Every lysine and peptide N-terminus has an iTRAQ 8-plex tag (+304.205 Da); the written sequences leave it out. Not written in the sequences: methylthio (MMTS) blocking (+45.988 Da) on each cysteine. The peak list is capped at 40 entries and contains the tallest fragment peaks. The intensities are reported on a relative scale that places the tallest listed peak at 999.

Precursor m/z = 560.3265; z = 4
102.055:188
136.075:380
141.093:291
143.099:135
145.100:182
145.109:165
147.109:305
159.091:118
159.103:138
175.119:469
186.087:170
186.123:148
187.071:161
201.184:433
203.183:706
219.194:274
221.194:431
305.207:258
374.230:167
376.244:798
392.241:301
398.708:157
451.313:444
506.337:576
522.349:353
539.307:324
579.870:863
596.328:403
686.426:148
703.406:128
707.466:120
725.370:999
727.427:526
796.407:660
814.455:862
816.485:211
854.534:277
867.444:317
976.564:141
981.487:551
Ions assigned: 451.313 y(1) +K; 522.349 y(2) +A; 506.337 y(4) 2+ +GK; 579.870 y(5) 2+ +F; 686.426 y(7) 2+ +NV; 376.244 b(1) +A; 539.307 b(2) +Y; 596.328 b(3) +G; 725.370 b(4) +E; 796.407 b(5) +A; 867.444 b(6) +A; 981.487 b(7) +N; 186.087 internal AN; 187.071 internal GE; 102.055 immonium E; 136.075 immonium Y; 305.207 intact tag
First choice: AYGEAANVFGKAK
Chance of being right: 90%
Modified residues: only the fixed ones
Share of listed intensity explained: 53%
Measured neutral mass: 2237.277 Da
Cleavage: one end was not made by the enzyme
Residues the ladder does not order: G10-K11

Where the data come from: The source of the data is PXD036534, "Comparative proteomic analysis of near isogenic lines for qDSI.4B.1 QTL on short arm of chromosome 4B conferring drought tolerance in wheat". This sample is of Triticum aestivum origin. The sample: strain: near-isogenic line pair qDSI.4B.1-8; material: flag leaf; time: 7 days after anthesis; fraction: 8. Proteins were proteolysed with trypsin. The spectra were recorded on Q Exactive HF.